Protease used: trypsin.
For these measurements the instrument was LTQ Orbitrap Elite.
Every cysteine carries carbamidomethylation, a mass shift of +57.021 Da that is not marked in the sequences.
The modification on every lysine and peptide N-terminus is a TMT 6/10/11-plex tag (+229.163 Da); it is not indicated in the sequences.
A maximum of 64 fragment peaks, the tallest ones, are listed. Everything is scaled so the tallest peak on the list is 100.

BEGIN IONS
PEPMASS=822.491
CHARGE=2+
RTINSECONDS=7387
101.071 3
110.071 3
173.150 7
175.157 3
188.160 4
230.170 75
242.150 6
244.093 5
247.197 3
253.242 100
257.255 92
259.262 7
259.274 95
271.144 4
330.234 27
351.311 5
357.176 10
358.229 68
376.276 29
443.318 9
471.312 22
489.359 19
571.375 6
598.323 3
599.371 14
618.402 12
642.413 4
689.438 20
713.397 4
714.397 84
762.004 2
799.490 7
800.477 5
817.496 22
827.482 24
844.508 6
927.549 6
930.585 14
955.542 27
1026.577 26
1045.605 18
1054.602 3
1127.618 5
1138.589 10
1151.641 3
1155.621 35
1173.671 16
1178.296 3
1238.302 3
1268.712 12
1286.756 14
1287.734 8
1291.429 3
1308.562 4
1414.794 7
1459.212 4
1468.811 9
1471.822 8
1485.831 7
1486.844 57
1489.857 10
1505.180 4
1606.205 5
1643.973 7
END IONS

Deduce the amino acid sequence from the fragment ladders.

The precursor at m/z 822.491 with charge 2+ has a neutral mass of 1642.967 Da.

y series, C-terminal residue first, counted from water plus a proton (19.018):
y1 376.276: +357.258 = K(+229.16)
y2 489.359: +113.083 = L/I
y3 618.402: +129.043 = E
y4 689.438: +71.036 = A
y5 817.496: +128.058 = Q
y6 930.585: +113.089 = L/I
y7 1045.605: +115.020 = D
y8 1173.671: +128.066 = Q
y9 1286.756: +113.085 = L/I
Interval from the last y ion to the full peptide (MH+): 357.22 = Q with the terminal +229.16

b series, N-terminal residue first, counted from a proton (1.007):
b1 358.229: +357.222 = Q with the terminal +229.16
b2 471.312: +113.083 = L/I
b3 599.371: +128.059 = Q
b4 714.397: +115.026 = D
b5 827.482: +113.085 = L/I
b6 955.542: +128.060 = Q
b7 1026.577: +71.035 = A
b8 1155.621: +129.044 = E
b9 1268.712: +113.091 = L/I
Beyond the last b ion, up to the whole peptide (MH+, less water): 357.25 = K(+229.16)

We match the spectrum to QIQDIQAEIK, calculated mass 1642.966 Da. The masses do not tell L from I, so that choice is not read from the ladders.

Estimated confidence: near certain, 99%
Peak identities: 714.397 is b4, 230.170 is tag ion, 358.229 is b1, 1155.621 is b8, 376.276 is y1, 330.234 is a1, 955.542 is b6, 1026.577 is b7, 827.482 is b5, 471.312 is b2, 817.496 is y5, 689.438 is y4, 489.359 is y2, 1045.605 is y7, 1173.671 is y8, 930.585 is y6, 1286.756 is y9, 599.371 is b3, 1268.712 is b9, 618.402 is y3, 357.176 is int(IQD), 1138.589 is b8-NH3, 443.318 is a2, 799.490 is y5-H2O, 1643.973 is parent, 927.549 is a6, 242.150 is int(IQ), 571.375 is a3, 800.477 is y5-NH3, 244.093 is int(QD), 1127.618 is a8, 101.071 is imm(Q)